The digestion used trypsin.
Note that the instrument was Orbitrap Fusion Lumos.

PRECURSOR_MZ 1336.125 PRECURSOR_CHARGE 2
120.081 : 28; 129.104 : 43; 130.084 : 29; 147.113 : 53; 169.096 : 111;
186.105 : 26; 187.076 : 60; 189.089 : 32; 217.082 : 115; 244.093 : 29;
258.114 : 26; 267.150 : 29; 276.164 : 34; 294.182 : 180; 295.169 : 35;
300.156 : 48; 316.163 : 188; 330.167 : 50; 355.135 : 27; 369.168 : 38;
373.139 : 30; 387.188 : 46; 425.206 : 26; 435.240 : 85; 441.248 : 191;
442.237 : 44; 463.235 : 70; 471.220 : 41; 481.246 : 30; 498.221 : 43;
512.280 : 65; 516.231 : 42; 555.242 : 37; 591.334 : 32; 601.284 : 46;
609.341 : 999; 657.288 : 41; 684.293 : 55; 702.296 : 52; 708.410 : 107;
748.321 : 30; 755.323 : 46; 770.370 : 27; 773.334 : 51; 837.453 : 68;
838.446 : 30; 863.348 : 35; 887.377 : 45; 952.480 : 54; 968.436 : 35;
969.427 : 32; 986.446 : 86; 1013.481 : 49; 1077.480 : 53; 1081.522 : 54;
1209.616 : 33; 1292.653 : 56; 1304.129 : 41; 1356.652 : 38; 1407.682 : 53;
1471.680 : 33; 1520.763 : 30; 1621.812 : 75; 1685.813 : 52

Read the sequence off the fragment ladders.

Precursor record: m/z 1336.125 | charge 2+ | neutral mass 2670.235 Da.

y ladder, read from the C-terminal end, beginning with water plus a proton (19.018):
y1 147.113: +128.095 = K
y2 294.182: +147.069 = F
y3 441.248: +147.066 = F
y5 609.341: +168.093 = a gap, perhaps A + P
y6 708.410: +99.069 = V
y7 837.453: +129.043 = E
y8 952.480: +115.027 = D
y9 1081.522: +129.042 = E
y10 1209.616: +128.094 = K
y11 1356.652: +147.036 = M(+15.99)
y12 1471.680: +115.028 = D
y14 1685.813: +214.133 = a gap, perhaps L/I + T
Last y ion to MH+: 985.43 = a gap (residues unknown)

b series, N-terminal end first, starting from the mass of a proton (1.007):
b2 217.082: +216.075 = a gap, perhaps D + T, or E + S
b3 330.167: +113.085 = L/I
b4 387.188: +57.021 = G
b5 516.231: +129.043 = E
b(n) 702.296: +186.065 = a gap, perhaps W, or A + D, or E + G
b(n) 773.334: +71.038 = A
b(n) 887.377: +114.043 = N
b(n) 986.446: +99.069 = V

Combined: [216.075]LGE[186.065]ANV[214.133]DM(ox)KEDEV[168.093]FFK. These steps give only the mass of each gap. Mass does not tell L from I, so L stands for either.

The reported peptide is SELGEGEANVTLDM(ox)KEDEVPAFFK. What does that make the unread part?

- SE: calculated 216.075, observed 216.075
- GE: calculated 186.064, observed 186.065
- TL: calculated 214.132, observed 214.133
- PA: calculated 168.090, observed 168.093
Its calculated mass is 2670.237 Da, and the precursor gives 2670.235.

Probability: 99%
Interpreted peaks:
147.113 y1
294.182 y2
441.248 y3
609.341 y5
708.410 y6
837.453 y7
952.480 y8
1081.522 y9
1209.616 y10
1356.652 y11
1471.680 y12
1685.813 y14
217.082 b2
330.167 b3
387.188 b4
516.231 b5
702.296 b7
773.334 b8
887.377 b9
986.446 b10
129.104 y1-H2O
1292.653 y11-CH4SO
1407.682 y12-CH4SO
1520.763 y13-CH4SO
1621.812 y14-CH4SO
498.221 b5-H2O
555.242 b6-H2O
755.323 b8-H2O
968.436 b10-H2O
189.089 a2
1304.129 prec-CH4SO²⁺
169.096 internal PA
244.093 internal GEG
300.156 internal ELG
373.139 internal GEGE
463.235 internal PAFF
120.081 immonium F